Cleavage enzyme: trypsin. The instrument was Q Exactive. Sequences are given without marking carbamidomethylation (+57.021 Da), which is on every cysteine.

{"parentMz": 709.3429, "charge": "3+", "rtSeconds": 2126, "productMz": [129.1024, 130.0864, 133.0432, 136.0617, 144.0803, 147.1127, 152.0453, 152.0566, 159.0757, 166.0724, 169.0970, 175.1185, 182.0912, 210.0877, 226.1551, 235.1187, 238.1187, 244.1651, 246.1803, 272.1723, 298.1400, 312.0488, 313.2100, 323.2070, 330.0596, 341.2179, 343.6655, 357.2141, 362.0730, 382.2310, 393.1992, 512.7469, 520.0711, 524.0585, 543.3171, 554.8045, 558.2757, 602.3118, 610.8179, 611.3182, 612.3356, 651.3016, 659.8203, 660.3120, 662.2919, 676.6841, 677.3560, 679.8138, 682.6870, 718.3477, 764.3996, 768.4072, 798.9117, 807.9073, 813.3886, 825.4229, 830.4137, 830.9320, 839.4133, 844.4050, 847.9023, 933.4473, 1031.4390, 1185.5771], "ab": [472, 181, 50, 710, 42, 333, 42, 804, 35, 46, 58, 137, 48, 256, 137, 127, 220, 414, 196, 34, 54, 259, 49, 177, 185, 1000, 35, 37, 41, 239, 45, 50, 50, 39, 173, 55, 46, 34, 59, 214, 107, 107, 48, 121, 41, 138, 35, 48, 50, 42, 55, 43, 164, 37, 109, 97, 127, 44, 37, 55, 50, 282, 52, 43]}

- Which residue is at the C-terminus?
  Residue: lysine (K).

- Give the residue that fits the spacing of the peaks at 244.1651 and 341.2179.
  The separation is 97.0528, consistent with proline (P) at residue mass 97.0528.

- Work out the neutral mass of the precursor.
  Take the m/z, subtract 1.00728, multiply what remains by 3, and you get 2125.007 Da.

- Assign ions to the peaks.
  147.1127 y1 +K | 244.1651 y2 +P | 341.2179 y3 +P | 558.2757 y5 +GC | 768.4072 y7 +PL | 825.4229 y8 +G | 1185.5771 y11 +TMQ | 313.2100 b2 +RR | 813.3886 b6 | 651.3016 b10++ | 679.8138 b11++ +G | 129.1024 y1-H2O | 130.0864 y1-NH3 | 226.1551 y2-H2O | 323.2070 y3-H2O | 382.2310 b3-H3PO4 | 512.7469 b8-H2O++ | 602.3118 b10-H3PO4++ | 764.3996 b14-H3PO4++ | 676.6841 prec-H3PO4+++ | 133.0432 immonium C(cam)

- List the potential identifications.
  RRS[+79.9663]PHVQTMQGPLGCPPK
Confidence: fairly high
Alternative assignments: RRSPHVQT[+79.9663]MQGPLGCPPK (very low)